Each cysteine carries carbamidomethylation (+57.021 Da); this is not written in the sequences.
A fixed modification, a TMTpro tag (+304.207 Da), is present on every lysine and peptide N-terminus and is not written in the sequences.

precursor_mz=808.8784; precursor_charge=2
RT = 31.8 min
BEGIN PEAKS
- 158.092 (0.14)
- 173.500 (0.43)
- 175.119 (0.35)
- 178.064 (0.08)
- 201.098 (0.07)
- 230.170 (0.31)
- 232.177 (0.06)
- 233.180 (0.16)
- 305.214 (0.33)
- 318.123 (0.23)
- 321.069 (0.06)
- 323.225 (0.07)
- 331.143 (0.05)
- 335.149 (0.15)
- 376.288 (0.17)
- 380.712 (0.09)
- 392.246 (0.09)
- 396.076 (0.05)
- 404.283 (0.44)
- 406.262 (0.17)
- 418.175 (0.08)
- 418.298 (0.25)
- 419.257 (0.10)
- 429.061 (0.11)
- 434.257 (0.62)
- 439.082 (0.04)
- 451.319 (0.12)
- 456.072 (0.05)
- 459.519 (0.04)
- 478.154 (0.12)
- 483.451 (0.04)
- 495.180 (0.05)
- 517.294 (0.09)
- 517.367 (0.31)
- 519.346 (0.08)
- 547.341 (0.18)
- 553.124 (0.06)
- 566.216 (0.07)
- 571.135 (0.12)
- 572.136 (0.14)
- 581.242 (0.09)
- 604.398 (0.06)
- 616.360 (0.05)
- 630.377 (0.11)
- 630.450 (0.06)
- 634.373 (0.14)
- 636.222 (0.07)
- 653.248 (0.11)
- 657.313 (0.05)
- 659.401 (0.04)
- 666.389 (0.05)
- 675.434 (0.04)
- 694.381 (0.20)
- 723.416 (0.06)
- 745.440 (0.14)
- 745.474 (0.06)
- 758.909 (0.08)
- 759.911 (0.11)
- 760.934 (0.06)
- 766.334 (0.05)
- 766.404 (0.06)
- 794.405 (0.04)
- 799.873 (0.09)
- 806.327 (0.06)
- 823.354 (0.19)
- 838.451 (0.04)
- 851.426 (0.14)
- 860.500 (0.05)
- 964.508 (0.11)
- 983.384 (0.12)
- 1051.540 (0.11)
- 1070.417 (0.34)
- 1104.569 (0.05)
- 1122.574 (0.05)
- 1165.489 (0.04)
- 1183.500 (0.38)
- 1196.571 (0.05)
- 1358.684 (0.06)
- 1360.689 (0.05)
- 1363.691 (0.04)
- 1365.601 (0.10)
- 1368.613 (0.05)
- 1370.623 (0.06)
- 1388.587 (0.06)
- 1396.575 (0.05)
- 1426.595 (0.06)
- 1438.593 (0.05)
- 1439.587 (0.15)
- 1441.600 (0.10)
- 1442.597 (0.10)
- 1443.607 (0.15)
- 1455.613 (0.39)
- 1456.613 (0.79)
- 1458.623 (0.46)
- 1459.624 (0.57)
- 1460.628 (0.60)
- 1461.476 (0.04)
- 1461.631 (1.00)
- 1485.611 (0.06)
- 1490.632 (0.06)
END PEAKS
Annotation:
175.119 → y1 +R
335.149 → y2 +C
495.180 → y3 +C
566.216 → y4 +A
653.248 → y5 +S
766.334 → y6 +L
823.354 → y7 +G
983.384 → y8 +C
1070.417 → y9 +S
1183.500 → y10 +I
434.257 → b1 +E
547.341 → b2 +I
634.373 → b3 +S
794.405 → b4 +C
851.426 → b5 +G
964.508 → b6 +L
1051.540 → b7 +S
1122.574 → b8 +A
158.092 → y1-NH3
318.123 → y2-NH3
478.154 → y3-NH3
636.222 → y5-NH3
806.327 → y7-NH3
1165.489 → y10-H2O
616.360 → b3-H2O
1104.569 → b8-H2O
406.262 → a1
519.346 → a2
766.404 → a4
799.873 → parent-H2O(2+)
331.143 → internal-CGL
418.175 → internal-ISCG
305.214 → cleaved tag
Likeliest peptide: EISCGLSACCR
Match confidence: confident
Mods: only the fixed ones | Molecular formula: C57[13C]7H110N18[15N]2O22S3 | Error: -1.2 ppm | Cleavages seen: 10 of 10 | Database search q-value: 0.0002 | Stretches of unproven order: none

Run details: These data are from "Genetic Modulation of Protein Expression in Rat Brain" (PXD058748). The sample is from Rattus norvegicus. Sample details: material: whole brain. The proteins had been digested by trypsin. The instrument in this experiment was Orbitrap Fusion; ions were fragmented by HCD.